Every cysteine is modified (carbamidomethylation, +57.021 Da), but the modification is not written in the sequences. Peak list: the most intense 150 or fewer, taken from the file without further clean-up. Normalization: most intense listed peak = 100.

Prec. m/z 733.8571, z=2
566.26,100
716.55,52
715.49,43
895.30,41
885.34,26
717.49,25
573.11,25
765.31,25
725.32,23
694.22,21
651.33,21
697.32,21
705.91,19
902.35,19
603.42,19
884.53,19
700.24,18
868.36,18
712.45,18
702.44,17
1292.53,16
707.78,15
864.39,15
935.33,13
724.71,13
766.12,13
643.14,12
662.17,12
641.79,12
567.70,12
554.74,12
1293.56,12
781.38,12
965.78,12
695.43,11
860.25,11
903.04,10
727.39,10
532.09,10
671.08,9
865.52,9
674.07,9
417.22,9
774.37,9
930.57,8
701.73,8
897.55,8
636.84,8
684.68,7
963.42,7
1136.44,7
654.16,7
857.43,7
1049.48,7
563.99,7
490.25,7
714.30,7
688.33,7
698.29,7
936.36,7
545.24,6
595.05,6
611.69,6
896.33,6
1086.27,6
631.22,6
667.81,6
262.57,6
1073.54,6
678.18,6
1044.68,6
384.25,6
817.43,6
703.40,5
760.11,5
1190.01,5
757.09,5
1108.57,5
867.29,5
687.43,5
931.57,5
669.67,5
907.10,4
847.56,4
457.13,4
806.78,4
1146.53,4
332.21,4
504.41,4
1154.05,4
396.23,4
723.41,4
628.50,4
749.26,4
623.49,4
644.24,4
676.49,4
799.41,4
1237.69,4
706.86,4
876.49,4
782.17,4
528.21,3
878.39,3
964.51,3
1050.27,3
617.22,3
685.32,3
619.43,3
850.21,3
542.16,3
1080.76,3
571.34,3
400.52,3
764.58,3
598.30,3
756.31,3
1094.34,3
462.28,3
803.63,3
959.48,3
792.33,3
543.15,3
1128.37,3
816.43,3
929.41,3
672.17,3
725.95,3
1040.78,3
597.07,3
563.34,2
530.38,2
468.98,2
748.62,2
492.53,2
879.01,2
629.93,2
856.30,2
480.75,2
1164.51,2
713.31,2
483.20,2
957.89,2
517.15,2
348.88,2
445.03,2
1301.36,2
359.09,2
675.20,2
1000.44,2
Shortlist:
- AIFEAAVNM[+15.9949]SNQR, 0.99
Modified residues: oxidation on M9
Elemental formula: C61H99N19O21S
Theoretical neutral mass: 1465.6984 Da
Share of listed intensity explained: 19%
Bond coverage: 10 of 12
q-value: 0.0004
Residues the ladder does not order: A1-I2, E4-A5
Peak labels:
417.22  y3 +NQR
651.33  y5 +M[+15.9949]S
765.31  y6 +N
864.39  y7 +V
935.33  y8 +A
641.79  y11(2+) +FEA
332.21  b3 +AIF
532.09  b5 +EA
603.42  b6 +A
702.44  b7 +V
816.43  b8 +N
963.42  b9 +M[+15.9949]
1164.51  b11 +SN
1292.53  b12 +Q
799.41  b8-NH3
1146.53  b11-H2O
724.71  parent-H2O(2+)
703.40  b7 isotope
766.12  y6 isotope
865.52  y7 isotope
936.36  y8 isotope
964.51  b9 isotope
1293.56  b12 isotope

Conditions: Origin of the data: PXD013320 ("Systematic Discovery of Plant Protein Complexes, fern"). The specimen is from Ceratopteris richardii. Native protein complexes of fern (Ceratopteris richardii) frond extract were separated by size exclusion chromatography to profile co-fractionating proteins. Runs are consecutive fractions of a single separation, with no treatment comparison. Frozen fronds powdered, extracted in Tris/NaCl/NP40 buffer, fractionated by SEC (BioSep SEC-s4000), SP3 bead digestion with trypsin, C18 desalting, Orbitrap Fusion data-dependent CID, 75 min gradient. Recorded for this sample: run type: fraction series; material: frond extract; extract: native extract, size exclusion chromatography. Protein digestion was performed with trypsin. The instrument was Orbitrap Fusion. Fragments were measured at unit resolution, so match them within 0.5 m/z.